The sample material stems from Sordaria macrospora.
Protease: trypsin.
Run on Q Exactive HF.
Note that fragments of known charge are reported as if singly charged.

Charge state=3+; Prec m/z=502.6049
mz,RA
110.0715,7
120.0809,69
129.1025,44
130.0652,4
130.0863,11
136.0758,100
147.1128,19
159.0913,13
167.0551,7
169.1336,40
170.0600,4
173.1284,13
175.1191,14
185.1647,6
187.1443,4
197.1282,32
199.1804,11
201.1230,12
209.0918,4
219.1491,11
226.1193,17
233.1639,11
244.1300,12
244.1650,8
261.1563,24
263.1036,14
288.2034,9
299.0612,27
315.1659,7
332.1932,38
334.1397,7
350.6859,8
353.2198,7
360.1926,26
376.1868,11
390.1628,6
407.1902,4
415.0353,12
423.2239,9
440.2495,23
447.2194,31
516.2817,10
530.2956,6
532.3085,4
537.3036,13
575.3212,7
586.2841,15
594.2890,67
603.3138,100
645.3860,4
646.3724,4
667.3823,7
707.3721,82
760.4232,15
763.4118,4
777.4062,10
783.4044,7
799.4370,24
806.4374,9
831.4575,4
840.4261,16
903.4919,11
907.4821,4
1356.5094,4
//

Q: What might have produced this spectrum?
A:
- DKPVYPVIFDANK (99%)

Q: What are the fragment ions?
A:
- 120.08: immonium F
- 129.10: y1-H2O
- 130.09: y1-NH3
- 136.08: immonium Y
- 147.11: y1
- 169.13: int. PV-CO
- 197.13: int. PV
- 226.12: b2-H2O
- 244.13: b2
- 261.16: y2
- 263.10: int. FD
- 315.17: y3-NH3
- 332.19: y3
- 334.14: int. FDA
- 350.69: b6²⁺
- 360.19: int. PVY
- 376.19: int. IFD
- 423.22: b4-NH3
- 440.25: b4
- 447.22: y4
- 530.30: b9²⁺
- 575.32: a5
- 586.28: b5-NH3
- 594.29: y5
- 603.31: b5
- 707.37: y6
- 799.44: b7
- 806.44: y7
- 903.49: y8

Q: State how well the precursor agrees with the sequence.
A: Calc. m/z 502.6048, error +0.2 ppm.

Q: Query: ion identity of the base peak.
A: At m/z 603.3138 the ion is b5, which denotes the first 5 residues (DKPVY), charge 1+.